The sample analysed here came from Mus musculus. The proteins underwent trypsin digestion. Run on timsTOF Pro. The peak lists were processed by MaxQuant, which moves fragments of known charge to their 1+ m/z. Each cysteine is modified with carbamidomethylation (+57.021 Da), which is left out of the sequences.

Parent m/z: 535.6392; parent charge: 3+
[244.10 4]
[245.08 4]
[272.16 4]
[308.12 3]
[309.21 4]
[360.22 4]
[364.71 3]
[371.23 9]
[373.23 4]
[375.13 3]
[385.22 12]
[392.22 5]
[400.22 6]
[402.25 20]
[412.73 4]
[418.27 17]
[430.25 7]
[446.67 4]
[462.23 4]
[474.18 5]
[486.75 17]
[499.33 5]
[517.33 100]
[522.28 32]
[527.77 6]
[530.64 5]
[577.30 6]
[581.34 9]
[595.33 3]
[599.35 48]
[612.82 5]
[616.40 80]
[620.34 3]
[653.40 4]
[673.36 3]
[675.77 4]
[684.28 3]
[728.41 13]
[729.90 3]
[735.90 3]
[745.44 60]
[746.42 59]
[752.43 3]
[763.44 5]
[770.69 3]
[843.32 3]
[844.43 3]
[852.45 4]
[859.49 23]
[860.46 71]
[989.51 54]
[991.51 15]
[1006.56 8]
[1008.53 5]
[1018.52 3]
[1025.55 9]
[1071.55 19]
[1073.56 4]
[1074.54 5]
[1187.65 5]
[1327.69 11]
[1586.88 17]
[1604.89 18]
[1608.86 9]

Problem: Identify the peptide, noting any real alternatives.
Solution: RLDK[+86.0368]FNEVVSALK
P(correct): 90%

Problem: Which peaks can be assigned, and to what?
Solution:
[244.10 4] n/a
[245.08 4] n/a
[272.16 4] n/a
[308.12 3] n/a
[309.21 4] n/a
[360.22 4] n/a
[364.71 3] b5-H2O^2+
[371.23 9] internal VSAL
[373.23 4] y7^2+
[375.13 3] n/a
[385.22 12] b3
[392.22 5] n/a
[400.22 6] n/a
[402.25 20] n/a
[412.73 4] n/a
[418.27 17] y4
[430.25 7] y8^2+
[446.67 4] n/a
[462.23 4] n/a
[474.18 5] n/a
[486.75 17] b7-NH3^2+
[499.33 5] y5-H2O
[517.33 100] y5
[522.28 32] n/a
[527.77 6] n/a
[530.64 5] n/a
[577.30 6] n/a
[581.34 9] b4-H2O
[595.33 3] n/a
[599.35 48] b4
[612.82 5] n/a
[616.40 80] y6
[620.34 3] n/a
[653.40 4] n/a
[673.36 3] b11^2+
[675.77 4] n/a
[684.28 3] n/a
[728.41 13] b5-H2O
[729.90 3] b12^2+
[735.90 3] n/a
[745.44 60] y7
[746.42 59] b5
[752.43 3] n/a
[763.44 5] n/a
[770.69 3] n/a
[843.32 3] n/a
[844.43 3] n/a
[852.45 4] n/a
[859.49 23] y8
[860.46 71] b6
[989.51 54] b7
[991.51 15] n/a
[1006.56 8] y9
[1008.53 5] n/a
[1018.52 3] n/a
[1025.55 9] n/a
[1071.55 19] b8-NH3
[1073.56 4] n/a
[1074.54 5] n/a
[1187.65 5] b9
[1327.69 11] b11-H2O
[1586.88 17] n/a
[1604.89 18] n/a
[1608.86 9] n/a